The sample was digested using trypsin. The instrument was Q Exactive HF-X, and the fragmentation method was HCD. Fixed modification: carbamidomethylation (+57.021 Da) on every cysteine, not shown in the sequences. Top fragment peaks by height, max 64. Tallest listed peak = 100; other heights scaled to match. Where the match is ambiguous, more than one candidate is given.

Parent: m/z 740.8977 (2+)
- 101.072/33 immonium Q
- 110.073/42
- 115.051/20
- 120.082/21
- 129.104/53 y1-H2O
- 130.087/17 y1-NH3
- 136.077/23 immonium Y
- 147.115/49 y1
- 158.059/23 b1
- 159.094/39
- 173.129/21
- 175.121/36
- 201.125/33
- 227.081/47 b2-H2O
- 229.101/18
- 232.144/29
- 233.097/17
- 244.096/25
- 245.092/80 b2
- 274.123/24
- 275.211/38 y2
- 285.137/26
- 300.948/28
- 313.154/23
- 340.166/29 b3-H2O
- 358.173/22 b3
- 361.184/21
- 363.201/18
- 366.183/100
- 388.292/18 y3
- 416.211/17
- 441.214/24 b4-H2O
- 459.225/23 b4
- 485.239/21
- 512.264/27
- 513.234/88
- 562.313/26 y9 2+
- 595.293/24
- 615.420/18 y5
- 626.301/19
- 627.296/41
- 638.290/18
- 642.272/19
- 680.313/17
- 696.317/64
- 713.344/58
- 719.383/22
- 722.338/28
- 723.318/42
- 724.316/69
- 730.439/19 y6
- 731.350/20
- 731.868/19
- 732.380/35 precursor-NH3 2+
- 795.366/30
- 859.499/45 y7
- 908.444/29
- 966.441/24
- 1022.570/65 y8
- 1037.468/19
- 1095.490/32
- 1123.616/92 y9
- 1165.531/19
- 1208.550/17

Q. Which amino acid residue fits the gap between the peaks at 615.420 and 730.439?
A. For a gap of 115.019, the match is aspartate (D), with residue mass 115.027.

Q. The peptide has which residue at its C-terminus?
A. That is lysine (K).

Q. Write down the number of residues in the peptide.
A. 12 residues long.

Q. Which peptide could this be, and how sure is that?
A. {"[Carbamyl]-NSLTYEDQVIKK": "highly likely, 85%"}

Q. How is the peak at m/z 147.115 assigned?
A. m/z 147.115 is due to y1, that is, the last residue (K), charge 1+.

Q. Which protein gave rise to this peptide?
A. Stress response regulator gls24 homolog (MX635_07815, A0AAW8RDU4, Carnobacterium divergens), residues 25 to 36 (other genes whose proteins hold it: 1).

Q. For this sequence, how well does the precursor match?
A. The mass error is +16.1 ppm, as the calculated m/z is 740.8857.